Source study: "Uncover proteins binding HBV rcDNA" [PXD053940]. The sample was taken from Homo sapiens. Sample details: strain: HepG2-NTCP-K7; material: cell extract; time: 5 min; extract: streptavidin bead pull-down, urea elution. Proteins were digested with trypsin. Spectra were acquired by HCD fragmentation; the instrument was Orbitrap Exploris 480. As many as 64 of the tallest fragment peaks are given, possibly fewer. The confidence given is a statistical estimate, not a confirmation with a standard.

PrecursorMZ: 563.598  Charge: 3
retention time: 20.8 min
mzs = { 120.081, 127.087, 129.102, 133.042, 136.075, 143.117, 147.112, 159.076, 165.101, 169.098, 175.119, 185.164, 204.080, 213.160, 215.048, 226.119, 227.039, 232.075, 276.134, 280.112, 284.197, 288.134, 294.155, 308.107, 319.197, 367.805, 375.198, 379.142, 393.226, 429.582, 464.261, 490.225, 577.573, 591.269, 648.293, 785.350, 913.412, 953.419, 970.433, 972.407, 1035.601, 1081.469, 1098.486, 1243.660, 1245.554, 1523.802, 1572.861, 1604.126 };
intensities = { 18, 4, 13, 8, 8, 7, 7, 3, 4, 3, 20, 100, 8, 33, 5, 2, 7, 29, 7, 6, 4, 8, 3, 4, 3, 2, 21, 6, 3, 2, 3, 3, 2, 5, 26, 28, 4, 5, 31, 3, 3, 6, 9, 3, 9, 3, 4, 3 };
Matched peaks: 175.119 y1 +R, 375.198 y3 +AE, 490.225 y4 +D, 591.269 y5 +T, 648.293 y6 +G, 785.350 y7 +H, 913.412 y8 +Q, 970.433 y9 +G, 1098.486 y10 +Q, 1245.554 y11 +F, 213.160 b2 +LV, 284.197 b3 +A, 185.164 a2, 159.076 int. GT, 204.080 int. AC(+57.02)-CO, 232.075 int. AC(+57.02), 276.134 int. FQ, 280.112 int. C(+57.02)F-CO, 308.107 int. C(+57.02)F, 379.142 int. AC(+57.02)F, 120.081 imm. F, 133.042 imm. C(cam)
Putative peptide: LVAC(+57.02)FQGQHGTDAER, 99%
Modified residues: carbamidomethylation on C4; Calculated monoisotopic mass: 1687.7737 Da; Matched intensity: 77%; Taxon: Homo sapiens